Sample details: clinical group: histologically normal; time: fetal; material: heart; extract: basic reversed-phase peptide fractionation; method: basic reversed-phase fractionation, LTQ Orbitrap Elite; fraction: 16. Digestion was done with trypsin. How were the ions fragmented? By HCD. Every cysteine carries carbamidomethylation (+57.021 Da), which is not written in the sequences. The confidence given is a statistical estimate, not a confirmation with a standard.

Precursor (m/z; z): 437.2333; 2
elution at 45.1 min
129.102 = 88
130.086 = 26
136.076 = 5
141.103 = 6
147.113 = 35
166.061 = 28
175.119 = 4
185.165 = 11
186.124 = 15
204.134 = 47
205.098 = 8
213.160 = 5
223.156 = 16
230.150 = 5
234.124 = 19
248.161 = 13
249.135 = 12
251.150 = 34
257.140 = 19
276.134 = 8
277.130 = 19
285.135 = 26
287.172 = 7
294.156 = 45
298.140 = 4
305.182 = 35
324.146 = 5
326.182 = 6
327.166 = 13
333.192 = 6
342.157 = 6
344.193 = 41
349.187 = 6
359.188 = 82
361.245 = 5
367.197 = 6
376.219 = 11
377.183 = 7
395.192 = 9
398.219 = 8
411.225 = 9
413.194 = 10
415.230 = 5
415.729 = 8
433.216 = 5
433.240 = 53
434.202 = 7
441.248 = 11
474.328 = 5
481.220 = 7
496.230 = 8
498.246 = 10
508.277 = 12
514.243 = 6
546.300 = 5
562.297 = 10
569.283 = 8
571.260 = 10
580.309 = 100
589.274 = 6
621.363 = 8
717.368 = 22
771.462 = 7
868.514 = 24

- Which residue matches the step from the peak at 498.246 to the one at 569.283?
  Peak-to-peak difference 71.037; matches alanine (A), residue mass 71.037.

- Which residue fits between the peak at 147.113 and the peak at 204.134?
  Observed difference: 57.021. Matching residue: glycine (G). Residue mass: 57.021.

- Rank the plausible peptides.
  - [Carbamyl]-IHFGATGK (near certain)

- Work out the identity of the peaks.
  580.309 = y6, 129.102 = a1, 359.188 = y7(2+), 433.240 = y5, 204.134 = y2, 294.156 = b2, 147.113 = y1, 305.182 = y3, 130.086 = y1-NH3, 285.135 = int HF, 717.368 = y7, 257.140 = int HF-CO, 186.124 = y2-H2O, 376.219 = y4, 498.246 = b4, 413.194 = int HFGA, 562.297 = y6-H2O, 276.134 = int FGA, 569.283 = b5, 205.098 = int FG, 287.172 = y3-H2O, 377.183 = int FGAT, 342.157 = int HFG, 415.230 = y5-H2O

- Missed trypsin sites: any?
  None.

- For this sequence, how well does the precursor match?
  The m/z should be 437.2325 in theory, so the error is +1.8 ppm.